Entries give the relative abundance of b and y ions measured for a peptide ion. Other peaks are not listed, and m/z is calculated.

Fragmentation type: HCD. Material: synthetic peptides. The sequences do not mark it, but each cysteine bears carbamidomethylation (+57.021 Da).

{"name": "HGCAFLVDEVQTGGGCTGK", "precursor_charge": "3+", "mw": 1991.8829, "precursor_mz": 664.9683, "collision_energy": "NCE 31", "peakList": [[147.11, 64, "y1"], [178.06, 1, "b3++"], [195.09, 10, "b2"], [204.13, 18, "y2"], [287.12, 11, "b5++"], [305.18, 25, "y3"], [318.64, 4, "y7++"], [343.66, 25, "b6++"], [355.12, 5, "b3"], [393.19, 22, "b7++"], [426.16, 22, "b4"], [433.20, 5, "y9++"], [450.71, 1, "b8++"], [465.21, 5, "y4"], [482.73, 1, "y10++"], [515.23, 4, "b9++"], [522.23, 22, "y5"], [573.22, 44, "b5"], [579.26, 18, "y6"], [628.79, 1, "b11++"], [636.28, 100, "y7"], [654.30, 2, "y13++"], [679.31, 3, "b12++"], [686.31, 76, "b6"], [736.34, 5, "b14++"], [737.32, 68, "y8"], [785.38, 34, "b7"], [865.38, 22, "y9"], [900.40, 50, "b8"], [964.45, 7, "y10"], [1029.45, 57, "b9"], [1128.51, 13, "b10"], [1208.52, 2, "y12"], [1256.57, 1, "b11"], [1357.62, 1, "b12"]]}

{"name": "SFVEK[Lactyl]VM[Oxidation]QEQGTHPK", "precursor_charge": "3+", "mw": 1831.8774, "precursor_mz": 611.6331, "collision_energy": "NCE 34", "peakList": [[147.11, 36, "y1"], [235.11, 100, "b2"], [244.17, 78, "y2"], [332.17, 2, "b5++"], [334.18, 12, "b3"], [334.18, 12, "y6++"], [381.22, 20, "y3"], [463.22, 8, "b4"], [482.27, 7, "y4"], [536.25, 12, "y9++"], [539.29, 36, "y5"], [585.78, 12, "y10++"], [663.33, 7, "b5"], [667.35, 29, "y6"], [685.84, 17, "y11++"], [750.36, 12, "y12++"], [762.40, 11, "b6"], [796.39, 34, "y7"], [799.90, 14, "y13++"], [909.44, 7, "b7"], [924.45, 38, "y8"], [1037.50, 6, "b8"], [1071.49, 48, "y9"], [1170.56, 23, "y10"], [1370.67, 5, "y11"]]}

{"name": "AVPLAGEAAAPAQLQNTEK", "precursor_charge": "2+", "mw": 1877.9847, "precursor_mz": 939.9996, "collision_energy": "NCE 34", "peakList": [[147.11, 4, "y1"], [171.11, 5, "b2"], [268.17, 11, "b3"], [276.16, 3, "y2"], [377.20, 5, "y3"], [381.25, 3, "b4"], [452.29, 5, "b5"], [491.25, 13, "y4"], [509.31, 2, "b6"], [514.77, 2, "y9++"], [619.30, 14, "y5"], [638.35, 4, "b7"], [709.39, 5, "b8"], [732.39, 17, "y6"], [780.43, 5, "b9"], [851.46, 3, "b10"], [854.95, 5, "y17++"], [860.45, 7, "y7"], [931.48, 6, "y8"], [1028.54, 100, "y9"], [1099.57, 42, "y10"], [1170.61, 29, "y11"], [1241.65, 24, "y12"], [1370.69, 5, "y13"], [1427.71, 20, "y14"], [1498.75, 13, "y15"]]}

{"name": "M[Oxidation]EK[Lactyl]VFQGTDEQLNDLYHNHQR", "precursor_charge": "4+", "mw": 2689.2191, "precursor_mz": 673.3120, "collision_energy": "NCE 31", "peakList": [[175.12, 88, "y1"], [277.09, 15, "b2"], [288.64, 4, "b4++"], [303.18, 17, "y2"], [323.17, 2, "y7+++"], [346.17, 14, "y5++"], [362.17, 13, "b5++"], [399.52, 10, "y9+++"], [426.20, 9, "b6++"], [437.22, 8, "y10+++"], [440.24, 25, "y3"], [454.71, 11, "b7++"], [477.20, 60, "b3"], [484.25, 10, "y7++"], [505.24, 3, "b8++"], [541.76, 22, "y8++"], [554.28, 31, "y4"], [561.26, 1, "y13+++"], [562.75, 1, "b9++"], [576.27, 100, "b4"], [598.78, 44, "y9++"], [655.32, 82, "y10++"], [691.34, 54, "y5"], [719.35, 17, "y11++"], [723.34, 28, "b5"], [783.87, 18, "y12++"], [841.39, 46, "y13++"], [851.40, 17, "b6"], [854.40, 28, "y6"], [891.91, 2, "y14++"], [908.42, 7, "b7"], [920.42, 42, "y15++"], [967.49, 12, "y7"], [984.45, 8, "y16++"], [1000.45, 4, "b16++"], [1009.47, 5, "b8"], [1082.51, 18, "y8"], [1253.54, 4, "b10"]]}

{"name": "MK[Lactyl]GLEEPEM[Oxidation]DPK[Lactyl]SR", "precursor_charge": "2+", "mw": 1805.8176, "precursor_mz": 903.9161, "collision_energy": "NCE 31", "peakList": [[175.12, 21, "y1"], [262.15, 12, "y2"], [332.16, 59, "b2"], [389.19, 68, "b3"], [462.27, 2, "y3"], [502.27, 19, "b4"], [524.24, 13, "y8++"], [559.32, 95, "y4"], [631.31, 12, "b5"], [674.35, 6, "y5"], [760.35, 8, "b6"], [821.38, 9, "y6"], [838.40, 1, "y13++"], [950.42, 3, "y7"], [986.45, 2, "b8"], [1047.48, 100, "y8"], [1176.52, 33, "y9"], [1248.51, 1, "b10"], [1305.56, 19, "y10"], [1418.65, 2, "y11"], [1475.67, 39, "y12"]]}

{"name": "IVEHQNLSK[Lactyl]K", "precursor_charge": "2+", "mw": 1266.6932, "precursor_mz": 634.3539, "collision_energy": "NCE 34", "peakList": [[147.11, 57, "y1"], [213.16, 87, "b2"], [347.23, 82, "y2"], [434.26, 57, "y3"], [463.76, 100, "y7++"], [528.28, 31, "y8++"], [547.34, 26, "y4"], [577.81, 75, "y9++"], [607.32, 30, "b5"], [661.39, 58, "y5"], [721.36, 35, "b6"], [789.45, 91, "y6"], [834.45, 45, "b7"], [926.51, 51, "y7"], [1055.55, 95, "y8"]]}

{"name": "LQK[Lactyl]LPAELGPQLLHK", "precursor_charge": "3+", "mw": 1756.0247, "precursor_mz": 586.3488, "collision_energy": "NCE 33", "peakList": [[147.11, 32, "y1"], [242.15, 38, "b2"], [278.18, 2, "b4++"], [284.17, 37, "y2"], [326.71, 10, "b5++"], [362.22, 6, "b6++"], [368.23, 37, "y6++"], [396.74, 32, "y7++"], [397.26, 11, "y3"], [426.74, 3, "b7++"], [442.27, 91, "b3"], [453.28, 11, "y8++"], [510.34, 16, "y4"], [517.80, 2, "y9++"], [553.32, 2, "y10++"], [555.35, 66, "b4"], [601.85, 46, "y11++"], [638.40, 9, "y5"], [652.40, 1, "b5"], [658.39, 14, "y12++"], [723.44, 18, "b6"], [735.45, 66, "y6"], [758.45, 2, "y13++"], [792.47, 100, "y7"], [822.48, 1, "y14++"], [852.48, 40, "b7"], [905.56, 37, "y8"], [965.57, 2, "b8"], [1022.59, 2, "b9"], [1034.60, 17, "y9"], [1105.64, 11, "y10"], [1202.69, 46, "y11"], [1315.77, 2, "y12"]]}

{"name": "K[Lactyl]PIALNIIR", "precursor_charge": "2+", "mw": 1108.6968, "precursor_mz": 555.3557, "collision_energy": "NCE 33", "peakList": [[175.12, 33, "y1"], [288.20, 5, "y2"], [298.18, 19, "b2"], [401.29, 4, "y3"], [411.26, 32, "b3"], [455.30, 40, "y8++"], [482.30, 4, "b4"], [515.33, 14, "y4"], [628.41, 30, "y5"], [699.45, 88, "y6"], [812.54, 65, "y7"], [822.51, 3, "b7"], [909.59, 100, "y8"]]}

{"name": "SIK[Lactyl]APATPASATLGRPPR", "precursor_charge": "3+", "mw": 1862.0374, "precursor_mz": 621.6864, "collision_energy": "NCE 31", "peakList": [[175.12, 19, "y1"], [201.12, 6, "b2"], [263.17, 1, "y4++"], [285.17, 1, "b5++"], [369.22, 5, "y3"], [371.21, 1, "b7++"], [401.24, 22, "b3"], [434.26, 1, "y8++"], [472.28, 7, "b4"], [477.78, 1, "y9++"], [561.82, 7, "y11++"], [612.35, 8, "y12++"], [647.86, 7, "y13++"], [695.43, 1, "y6"], [696.39, 100, "y14++"], [731.91, 41, "y15++"], [796.48, 1, "y7"], [831.97, 18, "y16++"], [888.51, 2, "y17++"], [1067.57, 1, "b11"], [1122.64, 3, "y11"], [1223.69, 1, "y12"], [1294.72, 1, "y13"]]}

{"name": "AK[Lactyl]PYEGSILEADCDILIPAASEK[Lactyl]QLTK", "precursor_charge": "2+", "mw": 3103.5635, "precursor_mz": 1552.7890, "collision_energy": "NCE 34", "peakList": [[272.16, 9, "b2"], [489.30, 4, "y4"], [689.42, 5, "y5"], [818.46, 5, "y6"], [905.49, 6, "y7"], [1144.62, 100, "y10"], [1257.70, 16, "y11"], [1370.79, 9, "y12"]]}

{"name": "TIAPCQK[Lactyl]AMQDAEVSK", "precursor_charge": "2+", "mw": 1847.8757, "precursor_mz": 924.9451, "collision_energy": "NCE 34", "peakList": [[147.11, 90, "y1"], [215.14, 100, "b2"], [234.14, 69, "y2"], [333.21, 51, "y3"], [383.23, 35, "b4"], [533.29, 32, "y5"], [907.42, 29, "y8"]]}

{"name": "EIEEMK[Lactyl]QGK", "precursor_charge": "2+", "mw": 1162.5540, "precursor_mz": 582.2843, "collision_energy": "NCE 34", "peakList": [[147.11, 28, "y1"], [204.13, 34, "y2"], [243.13, 24, "b2"], [332.19, 48, "y3"], [372.18, 3, "b3"], [532.31, 68, "y4"], [663.35, 58, "y5"], [792.39, 59, "y6"], [921.43, 100, "y7"]]}

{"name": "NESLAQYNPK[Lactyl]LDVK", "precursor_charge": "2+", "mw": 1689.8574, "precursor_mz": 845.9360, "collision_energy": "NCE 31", "peakList": [[147.11, 28, "y1"], [244.09, 100, "b2"], [246.18, 11, "y2"], [331.12, 23, "b3"], [361.21, 16, "y3"], [444.21, 6, "b4"], [474.29, 10, "y4"], [515.25, 15, "b5"], [674.41, 2, "y5"], [724.39, 12, "y12++"], [771.46, 58, "y6"], [772.88, 1, "b13++"], [806.37, 2, "b7"], [885.50, 29, "y7"], [1048.57, 35, "y8"], [1176.63, 30, "y9"], [1247.66, 27, "y10"], [1360.75, 6, "y11"], [1447.78, 16, "y12"]]}

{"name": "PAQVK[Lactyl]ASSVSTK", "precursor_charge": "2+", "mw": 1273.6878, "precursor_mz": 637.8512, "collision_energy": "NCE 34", "peakList": [[147.11, 24, "y1"], [169.10, 31, "b2"], [248.16, 22, "y2"], [297.16, 100, "b3"], [335.19, 31, "y3"], [396.22, 25, "b4"], [434.26, 8, "y4"], [440.24, 8, "y8++"], [489.78, 4, "y9++"], [521.29, 10, "y5"], [553.81, 4, "y10++"], [589.32, 3, "y11++"], [596.34, 11, "b5"], [608.33, 41, "y6"], [667.38, 6, "b6"], [679.36, 60, "y7"], [754.41, 5, "b7"], [879.48, 76, "y8"], [978.55, 63, "y9"], [1106.61, 29, "y10"], [1177.64, 28, "y11"]]}